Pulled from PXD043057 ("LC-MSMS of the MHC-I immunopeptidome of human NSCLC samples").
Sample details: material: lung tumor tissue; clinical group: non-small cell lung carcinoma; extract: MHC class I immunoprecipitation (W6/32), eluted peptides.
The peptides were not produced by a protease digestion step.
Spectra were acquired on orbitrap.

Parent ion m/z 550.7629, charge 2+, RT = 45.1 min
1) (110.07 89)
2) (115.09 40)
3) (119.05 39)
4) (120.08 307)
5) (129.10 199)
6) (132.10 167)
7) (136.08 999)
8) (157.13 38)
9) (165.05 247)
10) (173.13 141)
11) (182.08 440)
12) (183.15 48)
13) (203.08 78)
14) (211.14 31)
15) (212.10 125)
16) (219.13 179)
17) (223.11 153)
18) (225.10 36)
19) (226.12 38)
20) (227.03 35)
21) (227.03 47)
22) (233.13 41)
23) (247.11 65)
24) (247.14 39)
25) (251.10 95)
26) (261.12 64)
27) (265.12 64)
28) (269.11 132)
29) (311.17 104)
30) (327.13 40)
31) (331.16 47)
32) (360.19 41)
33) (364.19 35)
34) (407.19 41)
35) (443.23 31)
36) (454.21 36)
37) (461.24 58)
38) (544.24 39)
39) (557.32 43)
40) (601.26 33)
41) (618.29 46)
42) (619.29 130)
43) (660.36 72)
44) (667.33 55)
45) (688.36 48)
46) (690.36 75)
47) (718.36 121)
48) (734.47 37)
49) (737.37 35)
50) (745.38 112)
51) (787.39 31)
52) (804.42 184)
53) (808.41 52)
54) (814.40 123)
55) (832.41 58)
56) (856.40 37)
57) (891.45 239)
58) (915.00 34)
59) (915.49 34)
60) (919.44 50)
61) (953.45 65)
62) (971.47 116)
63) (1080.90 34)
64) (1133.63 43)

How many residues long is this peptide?
It has 10 residues.

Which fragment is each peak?
ion	m/z
y1	182.08
y2	269.11
y8	856.40
y9	953.45
b5	557.32
b6	688.36
b7	745.38
b8	832.41
b9	919.44
y2-H2O	251.10
b7-H2O 2+	364.19
b8-H2O	814.40
a6	660.36
a8	804.42
a9	891.45
Imm-F	120.08
Imm-Y	136.08

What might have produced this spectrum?
#1 FPRVGMGSSY [99%]

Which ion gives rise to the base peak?
m/z 136.08, ion Imm-Y, the immonium ion of tyrosine.